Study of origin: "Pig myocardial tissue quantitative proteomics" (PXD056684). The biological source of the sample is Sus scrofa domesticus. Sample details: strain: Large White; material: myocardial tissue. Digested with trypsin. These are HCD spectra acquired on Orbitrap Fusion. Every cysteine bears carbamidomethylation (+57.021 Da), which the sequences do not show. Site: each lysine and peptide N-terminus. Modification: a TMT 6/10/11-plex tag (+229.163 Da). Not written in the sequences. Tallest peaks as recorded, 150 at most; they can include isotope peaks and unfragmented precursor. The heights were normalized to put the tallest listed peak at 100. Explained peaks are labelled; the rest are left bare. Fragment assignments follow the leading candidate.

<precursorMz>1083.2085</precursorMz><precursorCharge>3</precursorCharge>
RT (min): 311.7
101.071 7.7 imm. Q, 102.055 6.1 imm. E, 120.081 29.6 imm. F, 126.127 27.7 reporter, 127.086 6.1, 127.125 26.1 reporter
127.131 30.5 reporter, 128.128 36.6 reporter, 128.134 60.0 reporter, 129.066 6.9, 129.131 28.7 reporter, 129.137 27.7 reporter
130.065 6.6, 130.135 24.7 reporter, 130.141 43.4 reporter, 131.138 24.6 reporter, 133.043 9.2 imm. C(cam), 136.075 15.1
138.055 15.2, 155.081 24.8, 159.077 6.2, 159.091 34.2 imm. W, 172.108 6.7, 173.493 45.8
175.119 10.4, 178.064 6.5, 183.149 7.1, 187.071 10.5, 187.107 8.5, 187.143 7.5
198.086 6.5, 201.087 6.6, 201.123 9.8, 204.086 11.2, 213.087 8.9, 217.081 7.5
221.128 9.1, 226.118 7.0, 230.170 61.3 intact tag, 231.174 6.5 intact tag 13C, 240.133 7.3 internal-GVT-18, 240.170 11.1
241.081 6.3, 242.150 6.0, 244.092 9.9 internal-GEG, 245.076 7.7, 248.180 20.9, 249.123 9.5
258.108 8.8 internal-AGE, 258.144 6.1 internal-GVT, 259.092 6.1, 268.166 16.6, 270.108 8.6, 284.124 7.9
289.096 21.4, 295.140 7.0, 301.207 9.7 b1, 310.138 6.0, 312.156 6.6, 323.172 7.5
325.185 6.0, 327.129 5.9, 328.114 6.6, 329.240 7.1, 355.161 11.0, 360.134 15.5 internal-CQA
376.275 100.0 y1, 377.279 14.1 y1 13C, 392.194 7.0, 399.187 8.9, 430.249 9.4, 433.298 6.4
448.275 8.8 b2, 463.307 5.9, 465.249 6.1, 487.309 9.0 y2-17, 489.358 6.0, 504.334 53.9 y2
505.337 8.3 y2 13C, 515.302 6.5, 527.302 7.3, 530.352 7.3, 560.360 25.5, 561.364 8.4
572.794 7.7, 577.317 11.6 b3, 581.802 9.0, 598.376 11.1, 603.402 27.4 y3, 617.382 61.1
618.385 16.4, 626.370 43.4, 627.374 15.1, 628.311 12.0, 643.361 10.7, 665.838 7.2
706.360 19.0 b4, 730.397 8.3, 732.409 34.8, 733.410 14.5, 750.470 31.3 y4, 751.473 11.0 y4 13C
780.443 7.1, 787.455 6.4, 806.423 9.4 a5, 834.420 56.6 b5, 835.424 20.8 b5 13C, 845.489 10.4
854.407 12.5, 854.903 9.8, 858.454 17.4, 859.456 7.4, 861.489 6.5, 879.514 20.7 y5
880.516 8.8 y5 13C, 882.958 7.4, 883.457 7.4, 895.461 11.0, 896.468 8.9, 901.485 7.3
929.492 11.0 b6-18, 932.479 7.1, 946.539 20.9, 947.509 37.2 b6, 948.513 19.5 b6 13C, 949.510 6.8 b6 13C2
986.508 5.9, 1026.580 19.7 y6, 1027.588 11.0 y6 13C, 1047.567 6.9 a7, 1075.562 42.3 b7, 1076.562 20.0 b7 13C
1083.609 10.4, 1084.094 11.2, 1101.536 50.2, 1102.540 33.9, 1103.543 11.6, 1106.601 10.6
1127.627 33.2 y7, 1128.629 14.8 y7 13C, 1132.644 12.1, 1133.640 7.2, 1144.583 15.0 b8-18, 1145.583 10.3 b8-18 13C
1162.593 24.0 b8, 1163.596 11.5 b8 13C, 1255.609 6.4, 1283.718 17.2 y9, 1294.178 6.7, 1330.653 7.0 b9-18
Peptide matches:
  AFEEQLQSWCQAAGEGVTFEFVQK	99%
PTMs: only the fixed ones
Monoisotopic mass: 3246.6061 Da
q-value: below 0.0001
Precursor neutral mass: 3246.604 Da